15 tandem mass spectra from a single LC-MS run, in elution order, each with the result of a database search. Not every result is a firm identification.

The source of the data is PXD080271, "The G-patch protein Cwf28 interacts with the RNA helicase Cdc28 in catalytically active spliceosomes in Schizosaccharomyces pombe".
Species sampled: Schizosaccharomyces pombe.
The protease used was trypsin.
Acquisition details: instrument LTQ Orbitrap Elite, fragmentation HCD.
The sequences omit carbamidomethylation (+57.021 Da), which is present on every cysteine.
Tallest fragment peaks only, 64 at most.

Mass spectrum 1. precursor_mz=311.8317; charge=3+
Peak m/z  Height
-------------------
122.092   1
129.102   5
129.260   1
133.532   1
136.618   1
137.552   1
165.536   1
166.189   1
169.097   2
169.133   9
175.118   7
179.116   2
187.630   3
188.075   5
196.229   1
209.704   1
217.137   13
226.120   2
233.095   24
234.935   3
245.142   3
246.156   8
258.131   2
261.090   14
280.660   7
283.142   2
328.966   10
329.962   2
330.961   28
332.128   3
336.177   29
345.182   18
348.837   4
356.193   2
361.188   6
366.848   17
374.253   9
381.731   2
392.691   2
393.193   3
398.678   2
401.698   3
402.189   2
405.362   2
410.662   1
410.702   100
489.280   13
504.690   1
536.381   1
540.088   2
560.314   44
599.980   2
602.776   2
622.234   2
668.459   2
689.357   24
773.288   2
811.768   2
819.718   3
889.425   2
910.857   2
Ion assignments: 175.118: y1 | 179.116: y3-17(2+) | 187.630: y3(2+) | 217.137: a2 | 233.095: int. ME-28 | 245.142: y4(2+) | 246.156: y2 | 261.090: int. ME | 280.660: y5(2+) | 332.128: int. MEA | 336.177: y6-18(2+) | 345.182: y6(2+) | 374.253: y3 | 401.698: y7-18(2+) | 402.189: y7-17(2+) | 410.702: y7(2+) | 489.280: y4 | 560.314: y5 | 689.357: y6
Top candidate: IMEADKAR, very high, 99%
Share of listed intensity explained: 69%

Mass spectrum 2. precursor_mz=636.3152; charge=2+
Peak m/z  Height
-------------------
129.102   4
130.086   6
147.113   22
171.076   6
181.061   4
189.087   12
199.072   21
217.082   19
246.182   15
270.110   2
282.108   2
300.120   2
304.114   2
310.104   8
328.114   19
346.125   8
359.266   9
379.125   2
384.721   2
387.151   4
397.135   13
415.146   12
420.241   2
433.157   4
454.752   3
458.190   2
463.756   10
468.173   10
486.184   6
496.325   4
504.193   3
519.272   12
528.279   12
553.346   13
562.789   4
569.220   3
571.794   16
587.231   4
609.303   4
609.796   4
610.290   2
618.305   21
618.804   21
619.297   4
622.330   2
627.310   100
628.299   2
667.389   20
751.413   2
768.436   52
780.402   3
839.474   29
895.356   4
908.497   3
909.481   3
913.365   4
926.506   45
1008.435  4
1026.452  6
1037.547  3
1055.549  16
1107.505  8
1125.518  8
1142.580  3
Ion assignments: 129.102: y1-18 | 130.086: y1-17 | 147.113: y1 | 189.087: a2 | 199.072: b2-18 | 217.082: b2 | 246.182: y2 | 304.114: int. SES | 328.114: b3-18 | 346.125: b3 | 359.266: y3 | 384.721: y7(2+) | 415.146: b4-18 | 420.241: y8(2+) | 433.157: b4 | 454.752: y9-18(2+) | 463.756: y9(2+) | 486.184: b5-18 | 496.325: y4 | 504.193: b5 | 519.272: y10-18(2+) | 528.279: y10(2+) | 553.346: y5 | 562.789: y11-18(2+) | 571.794: y11(2+) | 587.231: b6-18 | 627.310: parent-18(2+) | 667.389: y6 | 751.413: y7-17 | 768.436: y7 | 839.474: y8 | 895.356: b9-18 | 908.497: y9-18 | 909.481: y9-17 | 913.365: b9 | 926.506: y9 | 1008.435: b10-18 | 1026.452: b10 | 1037.547: y10-18 | 1055.549: y10 | 1107.505: b11-18 | 1125.518: b11 | 1142.580: y11
Top candidate: ESESATNGHLVK, very high, 99%
Share of listed intensity explained: 82%

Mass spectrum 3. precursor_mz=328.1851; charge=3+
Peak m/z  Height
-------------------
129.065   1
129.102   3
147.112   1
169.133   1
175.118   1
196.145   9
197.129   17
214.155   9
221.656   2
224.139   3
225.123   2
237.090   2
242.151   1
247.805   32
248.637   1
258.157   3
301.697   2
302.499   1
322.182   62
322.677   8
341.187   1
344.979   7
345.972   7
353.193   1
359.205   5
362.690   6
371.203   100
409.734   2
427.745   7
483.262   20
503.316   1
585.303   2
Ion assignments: 175.118: y1 | 214.155: a2 | 224.139: b2-18 | 225.123: b2-17 | 242.151: b2 | 247.805: y6(3+) | 258.157: y4(2+) | 322.182: parent-18(3+) | 322.677: y5(2+) | 341.187: y3-18 | 359.205: y3 | 362.690: y6-17(2+) | 371.203: y6(2+) | 427.745: y7(2+)
Top candidate: QLPERPSR, very high, 99%
Share of listed intensity explained: 75%

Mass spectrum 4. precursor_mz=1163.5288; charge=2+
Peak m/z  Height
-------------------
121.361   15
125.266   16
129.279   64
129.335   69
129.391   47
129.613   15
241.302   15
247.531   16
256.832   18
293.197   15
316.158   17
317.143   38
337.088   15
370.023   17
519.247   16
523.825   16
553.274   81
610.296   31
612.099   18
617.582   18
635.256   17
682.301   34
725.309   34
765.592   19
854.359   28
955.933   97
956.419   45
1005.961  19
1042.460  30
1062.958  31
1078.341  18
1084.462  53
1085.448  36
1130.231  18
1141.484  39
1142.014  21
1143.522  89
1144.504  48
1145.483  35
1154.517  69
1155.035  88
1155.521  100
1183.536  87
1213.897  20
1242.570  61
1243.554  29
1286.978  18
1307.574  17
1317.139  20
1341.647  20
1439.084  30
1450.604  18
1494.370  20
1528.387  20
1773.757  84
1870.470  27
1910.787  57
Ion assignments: 317.143: b3 | 519.247: y4 | 553.274: b5 | 610.296: b6 | 682.301: y5 | 725.309: b7 | 854.359: b8 | 955.933: y17(2+) | 1042.460: y9 | 1084.462: b10 | 1143.522: y10 | 1154.517: parent-18(2+) | 1155.035: parent-17(2+) | 1183.536: b11 | 1242.570: y11 | 1341.647: y12 | 1773.757: y16
Top candidate: TTNVHGDEMVVTTTSAYENEK, very high, 99%
Share of listed intensity explained: 46%

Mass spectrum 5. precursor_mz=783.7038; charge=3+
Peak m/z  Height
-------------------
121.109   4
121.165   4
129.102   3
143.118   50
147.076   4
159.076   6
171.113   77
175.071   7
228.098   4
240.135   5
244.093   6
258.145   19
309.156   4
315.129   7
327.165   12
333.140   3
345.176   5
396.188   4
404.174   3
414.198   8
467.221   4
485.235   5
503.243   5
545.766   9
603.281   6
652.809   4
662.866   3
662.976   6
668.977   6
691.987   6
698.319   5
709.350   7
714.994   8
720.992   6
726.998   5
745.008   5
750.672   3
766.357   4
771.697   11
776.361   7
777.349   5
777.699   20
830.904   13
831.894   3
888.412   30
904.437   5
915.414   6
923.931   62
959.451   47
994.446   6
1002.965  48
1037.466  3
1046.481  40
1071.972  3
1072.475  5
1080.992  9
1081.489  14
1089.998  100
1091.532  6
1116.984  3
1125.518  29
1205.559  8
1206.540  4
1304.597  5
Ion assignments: 129.102: y1-18 | 143.118: a2 | 147.076: int. SS-28 | 159.076: int. AS | 171.113: b2 | 175.071: int. SS | 240.135: b3-18 | 244.093: int. NE | 258.145: b3 | 327.165: b4-18 | 333.140: int. ASSS | 345.176: b4 | 414.198: b5-18 | 485.235: b6-18 | 503.243: b6 | 545.766: y9(2+) | 603.281: y10(2+) | 652.809: y11(2+) | 709.350: y12(2+) | 726.998: y20(3+) | 776.361: y7 | 777.699: parent-18(3+) | 830.904: y14(2+) | 888.412: y15(2+) | 904.437: y8 | 915.414: y16-17(2+) | 923.931: y16(2+) | 959.451: y17(2+) | 994.446: y18-17(2+) | 1002.965: y18(2+) | 1037.466: b20(2+) | 1046.481: y19(2+) | 1080.992: y20-18(2+) | 1081.489: y20-17(2+) | 1089.998: y20(2+) | 1125.518: y21(2+) | 1205.559: y10
Top candidate: VASSSAADNEIVDWKANNSNEK, very high, 99%
Share of listed intensity explained: 84%

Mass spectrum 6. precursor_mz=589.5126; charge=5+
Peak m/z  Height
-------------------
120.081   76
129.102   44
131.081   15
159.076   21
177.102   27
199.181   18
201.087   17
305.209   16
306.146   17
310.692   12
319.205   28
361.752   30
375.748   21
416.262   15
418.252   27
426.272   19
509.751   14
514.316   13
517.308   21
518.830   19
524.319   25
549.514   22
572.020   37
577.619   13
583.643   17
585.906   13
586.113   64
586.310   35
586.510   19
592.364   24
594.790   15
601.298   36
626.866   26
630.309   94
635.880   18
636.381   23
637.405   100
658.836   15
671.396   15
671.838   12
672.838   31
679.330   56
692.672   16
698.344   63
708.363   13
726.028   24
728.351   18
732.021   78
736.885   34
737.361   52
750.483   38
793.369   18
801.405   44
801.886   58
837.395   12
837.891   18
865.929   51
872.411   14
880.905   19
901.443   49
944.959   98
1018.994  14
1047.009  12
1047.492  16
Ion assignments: nothing assigned
Top candidate: no confident match

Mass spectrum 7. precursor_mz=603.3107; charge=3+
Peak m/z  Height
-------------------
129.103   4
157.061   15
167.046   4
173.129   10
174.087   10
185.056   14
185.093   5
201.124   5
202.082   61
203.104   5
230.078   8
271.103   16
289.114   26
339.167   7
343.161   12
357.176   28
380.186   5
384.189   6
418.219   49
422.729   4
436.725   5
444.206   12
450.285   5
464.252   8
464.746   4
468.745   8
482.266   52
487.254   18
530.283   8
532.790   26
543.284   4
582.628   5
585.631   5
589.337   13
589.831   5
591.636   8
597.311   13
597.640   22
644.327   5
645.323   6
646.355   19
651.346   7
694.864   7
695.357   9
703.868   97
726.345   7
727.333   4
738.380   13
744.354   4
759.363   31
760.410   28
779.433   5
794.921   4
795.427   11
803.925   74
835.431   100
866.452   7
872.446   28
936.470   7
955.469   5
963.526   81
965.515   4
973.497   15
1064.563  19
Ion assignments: 129.103: y1-18 | 173.129: int. SI-28 | 174.087: a2 | 185.056: b2-17 | 185.093: int. PS | 201.124: int. SI | 202.082: b2 | 230.078: int. DN | 271.103: b3-18 | 289.114: b3 | 343.161: int. IDN | 384.189: b4-18 | 444.206: int. DNLT | 450.285: y3 | 482.266: y8(2+) | 532.790: y9(2+) | 589.337: y10(2+) | 597.311: parent-18(3+) | 597.640: parent-17(3+) | 646.355: y11(2+) | 694.864: y12-18(2+) | 695.357: y12-17(2+) | 703.868: y12(2+) | 726.345: b7-18 | 727.333: b7-17 | 744.354: b7 | 760.410: y13(2+) | 794.921: y14-18(2+) | 803.925: y14(2+) | 963.526: y8
Top candidate: SNSIDNLTPSSELFRK, very high, 99%
Share of listed intensity explained: 59%

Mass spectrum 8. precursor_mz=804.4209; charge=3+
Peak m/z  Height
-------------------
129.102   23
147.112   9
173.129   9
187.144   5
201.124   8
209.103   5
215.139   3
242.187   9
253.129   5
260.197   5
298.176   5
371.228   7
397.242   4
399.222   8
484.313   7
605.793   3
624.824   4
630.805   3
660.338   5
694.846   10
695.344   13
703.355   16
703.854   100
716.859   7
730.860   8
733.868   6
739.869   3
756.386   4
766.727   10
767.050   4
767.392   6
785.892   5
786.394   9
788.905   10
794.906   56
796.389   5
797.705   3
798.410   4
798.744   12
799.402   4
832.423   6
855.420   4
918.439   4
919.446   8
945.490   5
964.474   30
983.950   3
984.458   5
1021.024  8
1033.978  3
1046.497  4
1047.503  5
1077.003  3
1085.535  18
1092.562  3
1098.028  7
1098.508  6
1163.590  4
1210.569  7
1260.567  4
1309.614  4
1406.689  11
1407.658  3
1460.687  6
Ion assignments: 242.187: b2 | 371.228: b3 | 484.313: b4 | 624.824: b10(2+) | 660.338: b11(2+) | 733.868: b12(2+) | 766.727: y19(3+) | 798.410: parent-18(3+) | 798.744: parent-17(3+) | 832.423: y7 | 964.474: y16(2+) | 1021.024: y17(2+) | 1085.535: y18(2+) | 1092.562: y9
Top candidate: IKELPEWSHQAFLNTQSLNR, high, 90%
Share of listed intensity explained: 22%

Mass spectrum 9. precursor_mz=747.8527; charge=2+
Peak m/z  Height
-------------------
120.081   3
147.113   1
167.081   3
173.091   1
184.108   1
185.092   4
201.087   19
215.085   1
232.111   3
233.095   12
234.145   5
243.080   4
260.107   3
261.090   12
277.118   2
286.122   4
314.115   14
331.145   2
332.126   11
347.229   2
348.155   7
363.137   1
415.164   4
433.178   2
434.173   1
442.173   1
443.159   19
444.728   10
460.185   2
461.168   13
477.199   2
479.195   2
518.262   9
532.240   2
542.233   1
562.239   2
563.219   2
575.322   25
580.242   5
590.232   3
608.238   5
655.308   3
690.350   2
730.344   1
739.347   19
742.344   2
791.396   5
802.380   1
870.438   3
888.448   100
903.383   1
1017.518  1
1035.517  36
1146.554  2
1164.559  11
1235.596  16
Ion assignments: 120.081: immonium F | 147.113: y1 | 173.091: int. AE-28 | 201.087: int. AE | 232.111: a2 | 234.145: y2 | 243.080: b2-17 | 260.107: b2 | 277.118: int. EF | 314.115: b3-17 | 331.145: b3 | 332.126: int. MAE | 347.229: y3 | 348.155: int. AEF | 442.173: b4-18 | 443.159: b4-17 | 444.728: y8(2+) | 460.185: b4 | 479.195: int. MAEF | 518.262: y9(2+) | 575.322: y5 | 590.232: b5-17 | 655.308: int. PTDPML | 690.350: y6 | 791.396: y7 | 870.438: y8-18 | 888.448: y8 | 1035.517: y9 | 1146.554: y10-18 | 1164.559: y10 | 1235.596: y11
Top candidate: QMAEFPTDPMLSK, very high, 99%
Share of listed intensity explained: 76%

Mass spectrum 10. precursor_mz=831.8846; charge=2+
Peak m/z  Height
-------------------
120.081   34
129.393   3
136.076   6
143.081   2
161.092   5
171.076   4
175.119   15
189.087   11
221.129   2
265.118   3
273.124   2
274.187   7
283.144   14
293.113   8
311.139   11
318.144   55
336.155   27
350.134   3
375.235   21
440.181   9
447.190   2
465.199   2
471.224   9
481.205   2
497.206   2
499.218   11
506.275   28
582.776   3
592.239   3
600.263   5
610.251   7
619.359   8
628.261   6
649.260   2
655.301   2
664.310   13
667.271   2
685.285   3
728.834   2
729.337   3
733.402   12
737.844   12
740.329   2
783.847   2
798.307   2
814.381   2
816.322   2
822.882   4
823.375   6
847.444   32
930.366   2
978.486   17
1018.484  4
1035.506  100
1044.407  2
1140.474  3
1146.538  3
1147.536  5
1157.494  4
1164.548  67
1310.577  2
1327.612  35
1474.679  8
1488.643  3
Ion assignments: 120.081: immonium F | 136.076: immonium Y | 161.092: a2 | 171.076: b2-18 | 175.119: y1 | 189.087: b2 | 265.118: int. YE-28 | 274.187: y2 | 283.144: int. FY-28 | 293.113: int. YE | 311.139: int. FY | 318.144: b3-18 | 336.155: b3 | 350.134: int. YEG | 375.235: y3 | 440.181: int. FYE | 471.224: a4 | 481.205: b4-18 | 497.206: int. FYEG | 499.218: b4 | 506.275: y4 | 582.776: y10(2+) | 600.263: a5 | 610.251: b5-18 | 619.359: y5 | 628.261: b5 | 655.301: y11-18(2+) | 664.310: y11(2+) | 667.271: b6-18 | 685.285: b6 | 728.834: y12-18(2+) | 729.337: y12-17(2+) | 733.402: y6 | 737.844: y12(2+) | 798.307: b7-18 | 816.322: b7 | 822.882: parent-18(2+) | 823.375: parent-17(2+) | 847.444: y7 | 930.366: b8 | 978.486: y8 | 1018.484: y9-17 | 1035.506: y9 | 1044.407: b9 | 1140.474: b10-17 | 1146.538: y10-18 | 1147.536: y10-18 M+1 | 1157.494: b10 | 1164.548: y10 | 1310.577: y11-17 | 1327.612: y11 | 1474.679: y12 | 1488.643: b13
Top candidate: STFYEGMNNIMTVR, very high, 99%
Share of listed intensity explained: 97%

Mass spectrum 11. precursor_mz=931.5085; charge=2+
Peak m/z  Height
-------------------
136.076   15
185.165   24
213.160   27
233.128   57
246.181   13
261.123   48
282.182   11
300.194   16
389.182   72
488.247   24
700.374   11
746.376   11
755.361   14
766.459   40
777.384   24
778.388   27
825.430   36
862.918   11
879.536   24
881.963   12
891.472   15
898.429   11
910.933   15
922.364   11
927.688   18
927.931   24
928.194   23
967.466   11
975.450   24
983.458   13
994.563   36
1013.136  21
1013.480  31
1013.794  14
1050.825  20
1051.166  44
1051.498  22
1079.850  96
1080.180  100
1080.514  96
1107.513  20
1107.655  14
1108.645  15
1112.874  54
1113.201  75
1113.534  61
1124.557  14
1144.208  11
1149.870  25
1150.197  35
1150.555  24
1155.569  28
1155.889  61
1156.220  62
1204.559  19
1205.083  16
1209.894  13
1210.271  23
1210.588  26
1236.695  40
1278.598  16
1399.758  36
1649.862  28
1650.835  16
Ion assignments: 136.076: immonium Y | 185.165: a2 | 213.160: b2 | 246.181: y2 | 282.182: b3-18 | 300.194: b3 | 700.374: y12(2+) | 755.361: b6 | 766.459: y7 | 825.430: y14(2+) | 879.536: y8 | 881.963: y15(2+) | 983.458: b8 | 994.563: y9 | 1107.655: y10 | 1236.695: y11 | 1399.758: y12 | 1649.862: y14
Top candidate: VLSYYELDLGLNHVVK, very high, 99%
Share of listed intensity explained: 22%

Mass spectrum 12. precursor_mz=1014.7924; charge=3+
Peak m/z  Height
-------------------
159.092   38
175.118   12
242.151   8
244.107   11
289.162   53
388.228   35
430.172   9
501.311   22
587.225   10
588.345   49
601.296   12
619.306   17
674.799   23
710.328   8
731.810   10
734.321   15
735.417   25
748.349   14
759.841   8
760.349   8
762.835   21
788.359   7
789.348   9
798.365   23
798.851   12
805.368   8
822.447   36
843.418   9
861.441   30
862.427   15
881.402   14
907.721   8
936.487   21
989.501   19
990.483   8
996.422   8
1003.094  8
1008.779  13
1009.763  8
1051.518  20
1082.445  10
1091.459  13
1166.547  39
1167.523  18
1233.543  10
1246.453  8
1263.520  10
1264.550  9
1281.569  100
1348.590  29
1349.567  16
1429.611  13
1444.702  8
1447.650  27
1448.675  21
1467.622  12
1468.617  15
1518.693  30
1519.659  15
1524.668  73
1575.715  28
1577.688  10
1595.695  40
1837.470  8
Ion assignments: 159.092: immonium W | 175.118: y1 | 242.151: int. IQ | 244.107: int. GW | 289.162: y2 | 388.228: y3 | 430.172: int. AGWD | 501.311: y4 | 588.345: y5 | 601.296: b5-18 | 619.306: b5 | 674.799: b11(2+) | 734.321: y12(2+) | 735.417: y6 | 748.349: b6 | 759.841: b13(2+) | 760.349: b13(2+) M+1 | 762.835: y13(2+) | 788.359: b14(2+) | 789.348: y14-18(2+) | 798.365: y14(2+) | 822.447: y7 | 843.418: b7-18 | 861.441: b7 | 881.402: b15(2+) | 936.487: y8 | 989.501: b8 | 996.422: b17(2+) | 1008.779: parent-18(3+) | 1051.518: y9 | 1082.445: y19-18(2+) | 1091.459: y19(2+) | 1166.547: y10 | 1233.543: b10 | 1264.550: y11-17 | 1281.569: y11 | 1348.590: b11 | 1447.650: b12 | 1467.622: y12 | 1468.617: y12 M+1 | 1518.693: b13 | 1524.668: y13 | 1575.715: b14 | 1577.688: y14-18 | 1595.695: y14
Top candidate: EKDFVEIQDEDVAGWDDDNSFSLVNR, very high, 99%
Share of listed intensity explained: 83%

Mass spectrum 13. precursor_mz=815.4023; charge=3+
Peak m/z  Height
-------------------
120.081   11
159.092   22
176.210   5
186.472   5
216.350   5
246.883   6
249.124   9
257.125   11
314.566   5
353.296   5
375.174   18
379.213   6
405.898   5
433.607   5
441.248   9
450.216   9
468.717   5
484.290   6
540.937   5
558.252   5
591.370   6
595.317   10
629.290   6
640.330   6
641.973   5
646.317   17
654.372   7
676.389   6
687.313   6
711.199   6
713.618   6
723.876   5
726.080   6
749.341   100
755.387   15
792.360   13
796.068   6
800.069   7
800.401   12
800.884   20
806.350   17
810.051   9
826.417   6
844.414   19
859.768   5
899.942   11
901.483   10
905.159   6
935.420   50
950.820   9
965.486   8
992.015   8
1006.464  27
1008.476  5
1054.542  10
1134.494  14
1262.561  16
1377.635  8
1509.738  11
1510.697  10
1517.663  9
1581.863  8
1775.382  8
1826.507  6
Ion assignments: 120.081: immonium F | 159.092: immonium W | 257.125: int. QQ | 375.174: y7(2+) | 450.216: y4 | 558.252: b5-17 | 595.317: int. PIQQQ | 629.290: b6-17 | 646.317: b6 | 687.313: y12-17(2+) | 749.341: y7 | 800.884: y14(2+) | 826.417: b8-18 | 844.414: b8 | 899.942: y16(2+) | 935.420: y8 | 1006.464: y9 | 1054.542: b10 | 1262.561: y11
Top candidate: QLGFEAPTPIQQQAWPMAMSGR, high, 90%
Share of listed intensity explained: 52%

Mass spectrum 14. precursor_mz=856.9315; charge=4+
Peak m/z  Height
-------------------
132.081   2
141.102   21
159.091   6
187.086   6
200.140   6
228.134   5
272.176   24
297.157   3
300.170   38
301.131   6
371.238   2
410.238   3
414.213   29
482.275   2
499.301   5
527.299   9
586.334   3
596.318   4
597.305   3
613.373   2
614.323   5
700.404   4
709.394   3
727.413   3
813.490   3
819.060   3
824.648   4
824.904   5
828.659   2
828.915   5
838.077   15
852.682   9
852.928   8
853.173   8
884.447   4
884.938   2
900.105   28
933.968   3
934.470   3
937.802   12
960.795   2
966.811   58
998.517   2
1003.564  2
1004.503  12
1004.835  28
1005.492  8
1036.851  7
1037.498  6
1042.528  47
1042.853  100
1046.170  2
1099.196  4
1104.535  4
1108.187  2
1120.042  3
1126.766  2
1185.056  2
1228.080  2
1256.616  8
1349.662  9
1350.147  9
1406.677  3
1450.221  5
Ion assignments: 159.091: immonium W | 200.140: int. NI-28 | 228.134: int. NI | 272.176: a2 | 300.170: b2 | 301.131: int. WN | 371.238: y3 | 414.213: b3 | 499.301: a4 | 527.299: b4 | 586.334: a5 | 596.318: b5-18 | 597.305: b5-17 | 613.373: y5 | 614.323: b5 | 700.404: y6 | 709.394: b6-18 | 727.413: b6 | 813.490: y7 | 819.060: y21(3+) | 828.659: y28(4+) | 828.915: y28(4+) M+1 | 838.077: y22(3+) | 852.682: parent-17(4+) | 852.928: parent-17(4+) M+1 | 853.173: parent-17(4+) M+2 | 884.447: y15(2+) | 900.105: y23(3+) | 933.968: y16(2+) | 934.470: y16(2+) M+1 | 937.802: y24(3+) | 966.811: y25(3+) | 1004.503: y26(3+) | 1004.835: y26(3+) M+1 | 1042.528: y27(3+) | 1104.535: y28(3+) | 1228.080: y21(2+) | 1256.616: y22(2+) | 1349.662: y23(2+) | 1406.677: b24(2+)
Top candidate: LWNISLWGSEDEKVSEEFFESVLSNKPVR, very high, 99%
Share of listed intensity explained: 68%

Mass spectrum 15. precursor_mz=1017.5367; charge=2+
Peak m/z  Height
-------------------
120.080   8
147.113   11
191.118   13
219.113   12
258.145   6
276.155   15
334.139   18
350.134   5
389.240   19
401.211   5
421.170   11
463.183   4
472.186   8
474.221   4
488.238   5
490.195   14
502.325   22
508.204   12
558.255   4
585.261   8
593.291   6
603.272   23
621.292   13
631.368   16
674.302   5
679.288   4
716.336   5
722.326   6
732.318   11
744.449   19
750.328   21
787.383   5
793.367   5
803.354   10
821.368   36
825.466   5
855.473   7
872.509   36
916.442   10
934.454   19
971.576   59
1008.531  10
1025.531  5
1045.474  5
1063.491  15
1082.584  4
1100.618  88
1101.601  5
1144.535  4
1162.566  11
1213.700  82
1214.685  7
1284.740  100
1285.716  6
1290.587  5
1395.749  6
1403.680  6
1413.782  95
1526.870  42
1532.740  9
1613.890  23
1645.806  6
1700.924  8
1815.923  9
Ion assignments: 120.080: immonium F | 147.113: y1 | 191.118: a2 | 219.113: b2 | 258.145: y2-18 | 276.155: y2 | 334.139: b3 | 350.134: int. FDS | 389.240: y3 | 421.170: b4 | 490.195: b5-18 | 502.325: y4 | 508.204: b5 | 593.291: a6 | 603.272: b6-18 | 621.292: b6 | 631.368: y5 | 732.318: b7-18 | 744.449: y6 | 750.328: b7 | 793.367: a8 | 803.354: b8-18 | 821.368: b8 | 855.473: y7-17 | 872.509: y7 | 916.442: b9-18 | 934.454: b9 | 971.576: y8 | 1008.531: parent-18(2+) | 1045.474: b10-18 | 1063.491: b10 | 1100.618: y9 | 1144.535: b11-18 | 1162.566: b11 | 1213.700: y10 | 1284.740: y11 | 1413.782: y12 | 1526.870: y13 | 1532.740: b14 | 1613.890: y14 | 1700.924: y15
Top candidate: AFDSSLEALEVQLELLEK, very high, 99%
Share of listed intensity explained: 88%